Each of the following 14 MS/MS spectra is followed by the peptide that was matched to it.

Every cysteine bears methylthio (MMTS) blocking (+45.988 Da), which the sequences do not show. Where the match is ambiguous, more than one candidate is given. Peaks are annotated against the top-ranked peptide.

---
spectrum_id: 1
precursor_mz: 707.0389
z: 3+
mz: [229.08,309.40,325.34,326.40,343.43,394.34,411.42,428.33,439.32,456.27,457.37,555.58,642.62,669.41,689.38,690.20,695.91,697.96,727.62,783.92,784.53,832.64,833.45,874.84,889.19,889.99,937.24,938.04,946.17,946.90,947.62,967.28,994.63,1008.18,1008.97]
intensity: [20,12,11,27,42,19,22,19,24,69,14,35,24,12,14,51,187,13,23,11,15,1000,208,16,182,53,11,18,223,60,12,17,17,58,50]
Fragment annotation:
ion	m/z
y12++	642.62
y14++ +AV	727.62
y16++ +PI	832.64
y16+++	555.58
y17++ +I	889.19
y18++ +N	946.17
b3 +NNN	343.43
b4 +I	456.27
b4-NH3	439.32
b4 iso1	457.37
Interpretation: NNNIPIAVATSSGKDTFEIK, probability 90%
Modifications: none
Chemical formula: C92H151N25O32
Share of listed intensity explained: 63%
Source protein: Pseudouridine-5'-phosphatase (BEMITA_LOCUS11758, A0A9P0AJV4)
Protein's organism: Bemisia tabaci

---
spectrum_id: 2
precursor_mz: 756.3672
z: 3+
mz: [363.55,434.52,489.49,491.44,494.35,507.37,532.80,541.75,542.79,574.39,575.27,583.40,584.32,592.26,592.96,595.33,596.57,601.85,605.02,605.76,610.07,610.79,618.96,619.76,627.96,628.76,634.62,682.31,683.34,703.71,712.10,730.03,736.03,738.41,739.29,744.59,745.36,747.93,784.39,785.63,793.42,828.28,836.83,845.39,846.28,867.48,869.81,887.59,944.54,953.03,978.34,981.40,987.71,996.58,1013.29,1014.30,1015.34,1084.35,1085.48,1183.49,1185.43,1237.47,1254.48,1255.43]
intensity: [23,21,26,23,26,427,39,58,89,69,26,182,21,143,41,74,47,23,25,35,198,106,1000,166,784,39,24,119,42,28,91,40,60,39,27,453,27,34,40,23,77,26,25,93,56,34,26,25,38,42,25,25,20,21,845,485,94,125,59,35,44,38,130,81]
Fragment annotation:
ion	m/z
y4	494.35
y5 +T	595.33
y6 +S	682.31
y7 +Y	845.39
y9 +PA	1013.29
y9++	507.37
y10 +A	1084.35
y10++	542.79
y11 +T	1185.43
b8	867.48
b9 +N	981.40
b10++ +T	541.75
b11 +T	1183.49
b11++	592.26
b12 +A	1254.48
b12++	627.96
b14++ +PA	712.10
b15++ +Y	793.42
b16++ +S	836.83
b17++ +T	887.59
b18++ +M	953.03
b11-H2O++	583.40
b12-H2O++	618.96
y6 iso1	683.34
y7 iso1	846.28
y9 iso1	1014.30
y10 iso1	1085.48
b12 iso1	1255.43
Interpretation: RPATQNQANTTAPAYSTMSTR, probability 99%
Modifications: none
Chemical formula: C92H151N31O34S
Share of listed intensity explained: 72%
Source protein: DRBM domain-containing protein (BEMITA_LOCUS1306, A0A9P0A0V4)
Protein's organism: Bemisia tabaci

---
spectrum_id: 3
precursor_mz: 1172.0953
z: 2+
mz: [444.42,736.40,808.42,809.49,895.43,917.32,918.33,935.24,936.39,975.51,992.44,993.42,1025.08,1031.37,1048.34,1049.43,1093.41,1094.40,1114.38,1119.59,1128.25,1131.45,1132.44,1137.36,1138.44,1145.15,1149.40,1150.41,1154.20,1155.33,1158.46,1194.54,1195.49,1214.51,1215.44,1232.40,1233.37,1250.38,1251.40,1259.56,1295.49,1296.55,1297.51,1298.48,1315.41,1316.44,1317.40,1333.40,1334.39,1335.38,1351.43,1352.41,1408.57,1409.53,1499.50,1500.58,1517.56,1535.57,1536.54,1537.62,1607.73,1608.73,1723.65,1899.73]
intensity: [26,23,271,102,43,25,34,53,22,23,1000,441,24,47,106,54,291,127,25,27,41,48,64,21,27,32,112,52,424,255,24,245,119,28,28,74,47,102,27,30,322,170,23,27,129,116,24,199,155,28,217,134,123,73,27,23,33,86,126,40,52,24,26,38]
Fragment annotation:
ion	m/z
y8	808.42
y9 +S	895.43
y10 +P	992.44
y11 +T	1093.41
y12 +T	1194.54
y13 +T	1295.49
y14 +L	1408.57
y15 +Q	1536.54
y16 +A	1607.73
b8	935.24
b9 +L	1048.34
b10 +T	1149.40
b11 +T	1250.38
b12 +T	1351.43
b14 +PS	1535.57
b18	1899.73
y10-NH3	975.51
b8-H2O	917.32
b8-NH3	918.33
b9-NH3	1031.37
b10-H2O	1131.45
b10-NH3	1132.44
b11-H2O	1232.40
b12-H2O	1333.40
b14-H2O	1517.56
y8 iso1	809.49
b8 iso1	936.39
y10 iso1	993.42
b9 iso1	1049.43
y11 iso1	1094.40
b10 iso1	1150.41
y12 iso1	1195.49
b11 iso1	1251.40
y13 iso1	1296.55
b12-H2O iso1	1334.39
b12 iso1	1352.41
y14 iso1	1409.53
y15 iso1	1537.62
y16 iso1	1608.73
Interpretation: YINETDAQLTTTPSPGPITAPR, probability 90%
Modifications: none
Chemical formula: C102H163N27O36
Share of listed intensity explained: 78%
Source protein: non-specific serine/threonine protein kinase (BEMITA_LOCUS3582, A0A9P0G4C6)
Protein's organism: Bemisia tabaci

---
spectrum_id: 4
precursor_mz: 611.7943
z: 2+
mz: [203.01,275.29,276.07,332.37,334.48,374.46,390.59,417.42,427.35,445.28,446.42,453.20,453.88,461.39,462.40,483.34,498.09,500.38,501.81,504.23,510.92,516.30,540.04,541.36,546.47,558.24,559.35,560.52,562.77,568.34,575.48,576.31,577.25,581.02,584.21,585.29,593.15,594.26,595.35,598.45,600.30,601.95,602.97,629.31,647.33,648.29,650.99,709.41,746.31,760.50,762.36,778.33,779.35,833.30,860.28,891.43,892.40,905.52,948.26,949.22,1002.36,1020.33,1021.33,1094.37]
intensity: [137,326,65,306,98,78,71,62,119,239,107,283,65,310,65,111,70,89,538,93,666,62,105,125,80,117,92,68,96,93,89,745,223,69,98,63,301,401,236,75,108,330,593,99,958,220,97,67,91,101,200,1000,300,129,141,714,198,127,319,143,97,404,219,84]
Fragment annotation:
ion	m/z
y2 +KK	275.29
y4 +AD	461.39
y6 +AD	647.33
y7 +M	778.33
y8 +L	891.43
y9++ +E	510.92
b2 +AM	203.01
b3 +E	332.37
b4 +L	445.28
b7 +MAD	762.36
b8 +A	833.30
b4-H2O	427.35
b5-H2O	558.24
b6-H2O	629.31
y5 or b5	576.31
parent-H2O++	602.97
y4 iso1	462.40
y6 iso1	648.29
y7 iso1	779.35
y8 iso1	892.40
Interpretation: AMELMADADKK, probability 99%
Modifications: none
Chemical formula: C50H87N13O18S2
Share of listed intensity explained: 54%
Source protein: Alpha-soluble NSF attachment protein (BEMITA_LOCUS9372, A0A9P0AD84)
Protein's organism: Bemisia tabaci

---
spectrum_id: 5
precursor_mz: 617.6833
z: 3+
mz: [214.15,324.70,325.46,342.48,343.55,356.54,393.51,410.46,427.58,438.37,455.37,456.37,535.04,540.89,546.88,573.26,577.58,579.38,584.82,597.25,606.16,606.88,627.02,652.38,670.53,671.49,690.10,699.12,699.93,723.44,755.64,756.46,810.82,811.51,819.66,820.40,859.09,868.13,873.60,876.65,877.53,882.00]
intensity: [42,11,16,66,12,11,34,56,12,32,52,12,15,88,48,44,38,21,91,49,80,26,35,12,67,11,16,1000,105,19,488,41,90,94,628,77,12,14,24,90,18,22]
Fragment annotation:
ion	m/z
y11++	577.58
y14++ +GSV	699.12
y15++ +I	755.64
y16++ +Q	819.66
y16+++	546.88
y17++ +N	876.65
y17+++	584.82
b2 +VN	214.15
b4 +QI	455.37
y16-H2O++	810.82
y16-H2O+++	540.89
b4-NH3	438.37
b4 iso1	456.37
Interpretation: VNQIGSVTESIAAHLLAK, probability 99%
Modifications: none
Chemical formula: C81H139N23O26
Share of listed intensity explained: 73%
Source protein: Enolase (BEMITA_LOCUS13484, A0A7S5HG60)
Protein's organism: Bemisia tabaci

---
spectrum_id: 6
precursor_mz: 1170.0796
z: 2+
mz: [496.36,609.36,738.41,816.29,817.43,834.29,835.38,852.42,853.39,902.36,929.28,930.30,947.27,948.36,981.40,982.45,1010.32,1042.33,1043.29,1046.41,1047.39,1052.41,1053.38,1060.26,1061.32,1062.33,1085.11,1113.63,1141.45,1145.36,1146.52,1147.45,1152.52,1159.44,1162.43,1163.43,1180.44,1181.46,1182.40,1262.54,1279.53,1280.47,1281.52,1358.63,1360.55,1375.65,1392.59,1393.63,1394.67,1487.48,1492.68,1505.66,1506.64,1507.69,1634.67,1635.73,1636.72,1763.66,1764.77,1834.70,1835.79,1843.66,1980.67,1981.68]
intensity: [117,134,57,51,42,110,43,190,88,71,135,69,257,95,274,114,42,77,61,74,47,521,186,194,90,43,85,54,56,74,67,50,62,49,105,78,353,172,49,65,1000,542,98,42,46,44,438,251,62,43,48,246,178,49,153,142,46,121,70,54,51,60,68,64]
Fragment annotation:
ion	m/z
y4	496.36
y5 +L	609.36
y6 +E	738.41
y7 +N	852.42
y8 +E	981.40
y9 +A	1052.41
y10 +Q	1180.44
y11 +V	1279.53
y12 +I	1392.59
y13 +L	1505.66
y14 +E	1634.67
y15 +E	1763.66
y16 +A	1834.70
y18++ +GQ	1010.32
y19++ +C	1085.11
y20++ +G	1113.63
b9	947.27
b10 +I	1060.26
b11 +V	1159.44
b13 +QA	1358.63
b14 +E	1487.48
b17 +NEL	1843.66
b18 +H	1980.67
y10-H2O	1162.43
y11-NH3	1262.54
y12-NH3	1375.65
b8-H2O	816.29
b9-H2O	929.28
b10-H2O	1042.33
b11-H2O	1141.45
b8 or y7-H2O	834.29
y7 iso1	853.39
b9 iso1	948.36
y8 iso1	982.45
y9 iso1	1053.38
b10 iso1	1061.32
y10 iso1	1181.46
y11 iso1	1280.47
y12 iso1	1393.63
y13 iso1	1506.64
y14 iso1	1635.73
y15 iso1	1764.77
y16 iso1	1835.79
b18 iso1	1981.68
Interpretation: IGCGQAEELIVQAENELHLAR, probability 99%
Modifications: only the fixed ones
Chemical formula: C98H163N29O33S2
Share of listed intensity explained: 86%
Source protein: NADH dehydrogenase [ubiquinone] 1 alpha subcomplex subunit 5 (BEMITA_LOCUS3061, A0A9P0EXS6)
Protein's organism: Bemisia tabaci

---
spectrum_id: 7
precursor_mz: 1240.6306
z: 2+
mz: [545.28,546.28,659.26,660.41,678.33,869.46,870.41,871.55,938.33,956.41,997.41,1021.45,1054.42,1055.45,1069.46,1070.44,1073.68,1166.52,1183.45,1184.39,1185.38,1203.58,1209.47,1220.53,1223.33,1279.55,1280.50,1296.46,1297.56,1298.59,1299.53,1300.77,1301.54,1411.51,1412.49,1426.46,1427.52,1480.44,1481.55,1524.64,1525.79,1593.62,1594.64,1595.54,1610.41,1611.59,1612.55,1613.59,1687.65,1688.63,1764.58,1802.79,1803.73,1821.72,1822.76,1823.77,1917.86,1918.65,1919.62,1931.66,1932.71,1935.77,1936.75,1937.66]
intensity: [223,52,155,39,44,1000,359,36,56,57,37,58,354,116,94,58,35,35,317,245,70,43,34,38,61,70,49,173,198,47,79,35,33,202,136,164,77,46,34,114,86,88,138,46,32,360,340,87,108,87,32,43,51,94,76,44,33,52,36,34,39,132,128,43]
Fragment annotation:
ion	m/z
y4	545.28
y5 +N	659.26
y7 +PI	869.46
y8 +Q	997.41
y9 +G	1054.42
y10 +E	1183.45
y11 +I	1296.46
y12 +D	1411.51
y13 +L	1524.64
y14 +Y	1687.65
y15 +D	1802.79
y16 +E	1931.66
b7	678.33
b9 +DY	956.41
b10 +L	1069.46
b12 +DI	1297.56
b13 +E	1426.46
b15 +GQ	1611.59
b17 +PI	1821.72
b18 +N	1935.77
b9-H2O	938.33
b15-H2O	1593.62
b15-NH3	1594.64
b18-H2O	1917.86
y4 iso1	546.28
y5 iso1	660.41
y7 iso1	870.41
y9 iso1	1055.45
b10 iso1	1070.44
b12 iso1	1298.59
y12 iso1	1412.49
b13 iso1	1427.52
y13 iso1	1525.79
b15-NH3 iso1	1595.54
b15 iso1	1612.55
y14 iso1	1688.63
b17 iso1	1822.76
y16 iso1	1932.71
b18 iso1	1936.75
Interpretation: GPPILAEDYLDIEGQPINPWSR, probability 99%
Modifications: none
Chemical formula: C113H170N28O35
Share of listed intensity explained: 81%
Source protein: Vacuolar proton pump subunit B (BEMITA_LOCUS14145, A0A7S5HG76)
Protein's organism: Bemisia tabaci

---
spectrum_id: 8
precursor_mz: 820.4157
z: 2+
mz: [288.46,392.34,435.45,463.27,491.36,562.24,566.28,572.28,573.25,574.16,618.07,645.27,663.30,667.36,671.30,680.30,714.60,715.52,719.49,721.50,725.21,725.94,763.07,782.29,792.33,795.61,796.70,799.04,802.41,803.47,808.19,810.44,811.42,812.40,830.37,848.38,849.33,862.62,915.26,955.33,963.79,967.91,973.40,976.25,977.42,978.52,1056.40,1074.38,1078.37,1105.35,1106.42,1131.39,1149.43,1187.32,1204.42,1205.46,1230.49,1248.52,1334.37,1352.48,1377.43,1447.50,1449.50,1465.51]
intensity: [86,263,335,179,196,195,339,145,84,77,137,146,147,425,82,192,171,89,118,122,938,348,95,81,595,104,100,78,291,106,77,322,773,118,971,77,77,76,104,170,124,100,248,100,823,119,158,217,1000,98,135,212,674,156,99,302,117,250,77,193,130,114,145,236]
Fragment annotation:
ion	m/z
y3 +FIR	435.45
y4 +M	566.28
y5 +T	667.36
y6 +Y	830.37
y7 +F	977.42
y8 +T	1078.37
y9 +A	1149.43
y10 +V	1248.52
y11 +E	1377.43
b3 +VYE	392.34
b4 +V	491.36
b5 +A	562.24
b6 +T	663.30
b7 +F	810.44
b8 +Y	973.40
b9 +T	1074.38
b10 +M	1205.46
b11 +F	1352.48
b12 +I	1465.51
y10-H2O	1230.49
b6-H2O	645.27
b7-H2O	792.33
b8-H2O	955.33
b9-H2O	1056.40
b11-H2O	1334.37
b12-H2O	1447.50
a4	463.27
parent-H2O++	811.42
y7 iso1	978.52
Interpretation: VYEVATFYTMFIR, probability 99%
Modifications: none
Chemical formula: C79H114N16O20S
Share of listed intensity explained: 65%
Source protein: Thioredoxin-like protein (tlp, A0A2H4GDD2)
Protein's organism: Bemisia tabaci

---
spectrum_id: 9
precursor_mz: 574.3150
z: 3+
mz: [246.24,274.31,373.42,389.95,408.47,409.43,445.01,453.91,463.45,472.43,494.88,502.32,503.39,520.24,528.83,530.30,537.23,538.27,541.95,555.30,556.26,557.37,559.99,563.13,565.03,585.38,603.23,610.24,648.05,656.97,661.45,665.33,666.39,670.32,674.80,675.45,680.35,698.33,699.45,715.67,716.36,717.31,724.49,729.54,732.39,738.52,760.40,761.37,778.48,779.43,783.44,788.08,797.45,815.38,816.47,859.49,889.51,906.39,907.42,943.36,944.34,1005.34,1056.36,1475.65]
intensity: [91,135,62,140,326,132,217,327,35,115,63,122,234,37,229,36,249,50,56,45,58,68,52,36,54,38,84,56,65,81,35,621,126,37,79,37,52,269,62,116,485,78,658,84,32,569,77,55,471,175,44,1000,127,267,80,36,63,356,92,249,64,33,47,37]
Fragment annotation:
ion	m/z
y2 +VK	246.24
y4 +QY	537.23
y5 +Q	665.33
y6 +L	778.48
y6++	389.95
y7 +Q	906.39
y7++	453.91
y8++ +V	503.39
y9++ +L	559.99
y10++ +T	610.24
y11++ +E	674.80
y12++ +V	724.49
b2 +SW	274.31
b4 +VE	502.32
b5 +T	603.23
b6 +L	716.36
b7 +V	815.38
b7++	408.47
b8 +Q	943.36
b8++	472.43
b9 +L	1056.36
b9++	528.83
b11++ +QQ	656.97
b12 +Y	1475.65
b12++	738.52
b13++ +V	788.08
y6-H2O	760.40
y7-NH3	889.51
y12-H2O++	715.67
b5-H2O	585.38
b6-H2O	698.33
b7-H2O	797.45
b8-H2O++	463.45
b12-H2O++	729.54
y4 iso1	538.27
y5 iso1	666.39
b6-H2O iso1	699.45
b6 iso1	717.31
y6 iso1	779.43
b7 iso1	816.47
y7 iso1	907.42
b8 iso1	944.34
Interpretation: SWVETLVQLQQYVK, probability 99%
Modifications: none
Chemical formula: C80H125N19O23
Share of listed intensity explained: 87%
Source protein: Adenylyl cyclase-associated protein (BEMITA_LOCUS1796, A0A9P0A2S8)
Protein's organism: Bemisia tabaci

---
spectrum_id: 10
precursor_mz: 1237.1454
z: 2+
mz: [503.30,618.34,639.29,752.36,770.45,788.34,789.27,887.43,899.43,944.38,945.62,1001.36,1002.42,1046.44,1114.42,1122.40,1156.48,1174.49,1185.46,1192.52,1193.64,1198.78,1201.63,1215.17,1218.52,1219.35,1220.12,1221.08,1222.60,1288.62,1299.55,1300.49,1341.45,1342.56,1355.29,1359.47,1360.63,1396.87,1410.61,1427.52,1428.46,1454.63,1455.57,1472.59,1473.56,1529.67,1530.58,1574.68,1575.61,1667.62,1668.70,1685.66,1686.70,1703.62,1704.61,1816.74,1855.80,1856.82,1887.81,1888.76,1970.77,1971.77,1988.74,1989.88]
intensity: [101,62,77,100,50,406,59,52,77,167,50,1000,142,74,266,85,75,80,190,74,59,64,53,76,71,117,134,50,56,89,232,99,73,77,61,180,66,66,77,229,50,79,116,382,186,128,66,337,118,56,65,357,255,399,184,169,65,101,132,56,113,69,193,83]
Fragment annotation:
ion	m/z
y5	503.30
y8 +GID	788.34
y9 +V	887.43
y10 +G	944.38
y11 +G	1001.36
y12 +I	1114.42
y13 +A	1185.46
y14 +N	1299.55
y15 +Q	1427.52
y16 +F	1574.68
y17 +E	1703.62
y18 +I	1816.74
y19 +A	1887.81
y20 +T	1988.74
b9	899.43
b10 +F	1046.44
b11 +Q	1174.49
b12 +N	1288.62
b13 +A	1359.47
b14 +I	1472.59
b15 +G	1529.67
b17 +GV	1685.66
b19 +GI	1855.80
b20 +D	1970.77
y15-NH3	1410.61
b7-H2O	639.29
b8-H2O	752.36
b11-H2O	1156.48
b13-H2O	1341.45
b13-NH3	1342.56
b14-H2O	1454.63
b14-NH3	1455.57
b17-H2O	1667.62
b17-NH3	1668.70
y8 iso1	789.27
y11 iso1	1002.42
y14 iso1	1300.49
b13 iso1	1360.63
y15 iso1	1428.46
b14 iso1	1473.56
b15 iso1	1530.58
y16 iso1	1575.61
y17 iso1	1704.61
y19 iso1	1888.76
y20 iso1	1989.88
Interpretation: LGSQVTAIEFQNAIGGVGIDGEVAK, probability 99%
Modifications: none
Chemical formula: C108H177N29O37
Share of listed intensity explained: 83%
Source protein: Dihydrolipoyl dehydrogenase (BEMITA_LOCUS11262, A0A7S5HGS6)
Protein's organism: Bemisia tabaci

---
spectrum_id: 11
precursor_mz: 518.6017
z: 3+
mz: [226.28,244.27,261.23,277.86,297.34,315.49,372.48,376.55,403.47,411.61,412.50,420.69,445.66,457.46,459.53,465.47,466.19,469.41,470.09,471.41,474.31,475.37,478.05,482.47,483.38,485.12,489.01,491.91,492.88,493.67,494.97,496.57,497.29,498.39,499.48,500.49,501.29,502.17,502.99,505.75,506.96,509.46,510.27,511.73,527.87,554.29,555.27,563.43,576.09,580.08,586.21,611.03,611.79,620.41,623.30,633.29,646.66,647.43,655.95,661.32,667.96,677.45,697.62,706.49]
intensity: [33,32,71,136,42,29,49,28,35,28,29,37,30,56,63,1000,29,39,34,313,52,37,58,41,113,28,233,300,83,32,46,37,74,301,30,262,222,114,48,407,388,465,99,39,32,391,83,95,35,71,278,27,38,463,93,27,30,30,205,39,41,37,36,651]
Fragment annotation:
ion	m/z
y6	554.29
y6++	277.86
y11++	563.43
y14++ +TAN	706.49
y14+++	471.41
b10-H2O++	491.91
b6 or b10++	500.49
y12++ or b13++	620.41
y13++ or b14++	655.95
y6 iso1	555.27
Interpretation: AATANAKENEPAAAPK, probability 99%
Modifications: none
Chemical formula: C65H108N20O24
Share of listed intensity explained: 35%
Source protein: Uncharacterized protein (BEMITA_LOCUS12745, A0A9P0F6U1)
Protein's organism: Bemisia tabaci

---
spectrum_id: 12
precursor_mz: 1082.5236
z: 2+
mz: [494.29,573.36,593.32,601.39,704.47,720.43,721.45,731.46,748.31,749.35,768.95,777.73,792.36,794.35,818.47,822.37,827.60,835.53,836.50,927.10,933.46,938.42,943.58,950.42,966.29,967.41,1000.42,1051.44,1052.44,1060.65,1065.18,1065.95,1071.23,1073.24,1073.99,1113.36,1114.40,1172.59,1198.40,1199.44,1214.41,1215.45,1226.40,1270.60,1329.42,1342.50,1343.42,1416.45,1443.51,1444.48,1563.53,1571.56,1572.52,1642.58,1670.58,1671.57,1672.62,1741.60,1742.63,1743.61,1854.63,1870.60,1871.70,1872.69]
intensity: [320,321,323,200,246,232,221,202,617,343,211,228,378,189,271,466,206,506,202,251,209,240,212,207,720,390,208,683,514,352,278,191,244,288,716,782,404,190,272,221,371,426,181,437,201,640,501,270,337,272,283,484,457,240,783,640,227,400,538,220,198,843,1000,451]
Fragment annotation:
ion	m/z
y4	494.29
y5 +V	593.32
y7 +TQ	822.37
y8 +Q	950.42
y9 +T	1051.44
y10 +F	1198.40
y11 +M	1329.42
y12 +S	1416.45
y13 +F	1563.53
b6	601.39
b7 +F	748.31
b9 +SM	966.29
b10 +F	1113.36
b11 +T	1214.41
b12 +Q	1342.50
b13 +T	1443.51
b14 +Q	1571.56
b15 +V	1670.58
b16 +A	1741.60
b17 +E	1870.60
y8-NH3	933.46
a7	720.43
a15	1642.58
parent-H2O++	1073.24
b7 iso1	749.35
b9 iso1	967.41
y9 iso1	1052.44
b10 iso1	1114.40
y10 iso1	1199.44
b12 iso1	1343.42
b13 iso1	1444.48
b14 iso1	1572.52
b15 iso1	1671.57
b17 iso1	1871.70
Interpretation: RSGSNVFSMFTQTQVAEFK, probability 99%
Modifications: none
Chemical formula: C95H146N26O30S
Share of listed intensity explained: 63%
Source protein: EF-hand domain-containing protein (BEMITA_LOCUS13021, A0A9P0FA61)
Protein's organism: Bemisia tabaci

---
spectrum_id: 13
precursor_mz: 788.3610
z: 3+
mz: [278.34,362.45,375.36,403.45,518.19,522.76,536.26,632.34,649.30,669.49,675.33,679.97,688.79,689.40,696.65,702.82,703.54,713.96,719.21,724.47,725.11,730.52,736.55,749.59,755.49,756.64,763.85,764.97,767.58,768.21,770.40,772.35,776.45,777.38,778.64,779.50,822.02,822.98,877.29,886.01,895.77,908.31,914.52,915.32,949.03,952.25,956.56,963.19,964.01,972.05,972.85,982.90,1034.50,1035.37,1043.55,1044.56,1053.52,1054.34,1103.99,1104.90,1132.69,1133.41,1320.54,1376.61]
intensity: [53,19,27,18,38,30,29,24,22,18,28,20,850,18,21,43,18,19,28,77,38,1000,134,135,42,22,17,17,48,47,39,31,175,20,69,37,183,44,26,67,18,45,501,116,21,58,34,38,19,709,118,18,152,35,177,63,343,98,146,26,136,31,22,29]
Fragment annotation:
ion	m/z
y2 +MK	278.34
y5 +QKD	649.30
y8 +STD	952.25
y13++	778.64
y14++ +S	822.02
y15++ +Q	886.01
y16++ +G	914.52
y17++ +D	972.05
y18++ +Y	1053.52
y19++ +T	1103.99
y19+++	736.55
y20++ +G	1132.69
b5	536.26
b19++	1043.55
y5-NH3	632.34
y19-H2O+++	730.52
b5-H2O	518.19
y20-H2O+++ or b14++	749.59
y9-NH3 or b19-H2O++	1034.50
Interpretation: VGTYDGQSEVEFVSTDQKDMK, probability 99%
Modifications: none
Chemical formula: C100H155N25O39S
Share of listed intensity explained: 61%

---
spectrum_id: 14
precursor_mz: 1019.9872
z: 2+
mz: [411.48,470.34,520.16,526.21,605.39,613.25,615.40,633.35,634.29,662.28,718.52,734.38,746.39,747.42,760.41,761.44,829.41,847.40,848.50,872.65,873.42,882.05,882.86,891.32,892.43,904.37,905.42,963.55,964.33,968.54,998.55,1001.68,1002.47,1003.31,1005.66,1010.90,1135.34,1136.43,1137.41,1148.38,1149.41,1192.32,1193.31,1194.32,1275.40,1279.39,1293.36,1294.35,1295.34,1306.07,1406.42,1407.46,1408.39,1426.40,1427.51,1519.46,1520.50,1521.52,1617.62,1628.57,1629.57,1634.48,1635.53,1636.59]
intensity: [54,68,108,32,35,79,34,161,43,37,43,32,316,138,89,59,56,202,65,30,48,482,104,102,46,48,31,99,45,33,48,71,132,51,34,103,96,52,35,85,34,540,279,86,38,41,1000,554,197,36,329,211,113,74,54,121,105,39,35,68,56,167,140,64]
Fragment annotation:
ion	m/z
y4	526.21
y5 +S	613.25
y7 +MF	891.32
y9 +DE	1135.34
y10 +G	1192.32
y11 +T	1293.36
y12 +I	1406.42
y13 +L	1519.46
y14 +D	1634.48
y15++ +K	882.05
y16++ +Y	963.55
b4	520.16
b5 +L	633.35
b6 +I	746.39
b7 +T	847.40
b8 +G	904.37
b10 +DE	1148.38
b11 +M	1279.39
b12 +F	1426.40
b14 +SD	1628.57
y11-H2O	1275.40
y14-NH3	1617.62
b5-H2O	615.40
b7-H2O	829.41
b9-NH3	1002.47
a5	605.39
a6	718.52
y6 or y13++	760.41
parent-H2O++	1010.90
b5 iso1	634.29
b6 iso1	747.42
b7 iso1	848.50
y7 iso1	892.43
b8 iso1	905.42
y9 iso1	1136.43
b10 iso1	1149.41
y10 iso1	1193.31
y11 iso1	1294.35
y12 iso1	1407.46
b12 iso1	1427.51
y13 iso1	1520.50
b14 iso1	1629.57
y14 iso1	1635.53
Interpretation: IYKDLITGDEMFSDTYK, probability 99%
Modifications: none
Chemical formula: C92H139N19O31S
Share of listed intensity explained: 84%
Source protein: Translationally-controlled tumor protein homolog (BEMITA_LOCUS11812, A0A9P0F8A6)
Protein's organism: Bemisia tabaci

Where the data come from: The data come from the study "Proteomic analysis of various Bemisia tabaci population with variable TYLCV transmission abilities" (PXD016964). Organism(s): Bemisia tabaci. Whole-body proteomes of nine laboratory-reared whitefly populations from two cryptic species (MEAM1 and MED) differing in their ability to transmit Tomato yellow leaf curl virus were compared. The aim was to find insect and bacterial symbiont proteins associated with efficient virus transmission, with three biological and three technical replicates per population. Conditions of this sample: material: whole adult insects; medium: cotton seedlings. The protease here was trypsin. Acquired on LTQ Orbitrap Velos. Low-resolution MS/MS; allow 0.5 m/z on fragment masses.